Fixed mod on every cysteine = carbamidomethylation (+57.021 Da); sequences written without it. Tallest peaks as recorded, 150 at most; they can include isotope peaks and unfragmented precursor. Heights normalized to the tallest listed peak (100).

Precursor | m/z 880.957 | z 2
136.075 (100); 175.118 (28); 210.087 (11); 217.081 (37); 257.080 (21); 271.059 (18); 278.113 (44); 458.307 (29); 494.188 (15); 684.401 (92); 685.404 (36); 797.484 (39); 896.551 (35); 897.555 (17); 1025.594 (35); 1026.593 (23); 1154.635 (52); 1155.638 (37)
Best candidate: TDYNLEEVLPELGIR
Estimated confidence: 0.99
Chemical formula: C78H125N19O27 | Monoisotopic mass: 1759.8992 Da | Matched intensity: 92% | Cleavages seen: 9 of 14 | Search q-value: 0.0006 | Residues the ladder does not order: T1-D2, Y3-N4, P10-E11, L12-I14
Peak labels: 136.075: Imm-Y, 175.118: y1, 217.081: b2, 278.113: int YN, 458.307: y4, 494.188: b4, 684.401: y6, 685.404: y6 iso1, 797.484: y7, 896.551: y8, 897.555: y8 iso1, 1025.594: y9, 1026.593: y9 iso1, 1154.635: y10, 1155.638: y10 iso1

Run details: The sample was obtained from Rattus norvegicus. Digest: trypsin.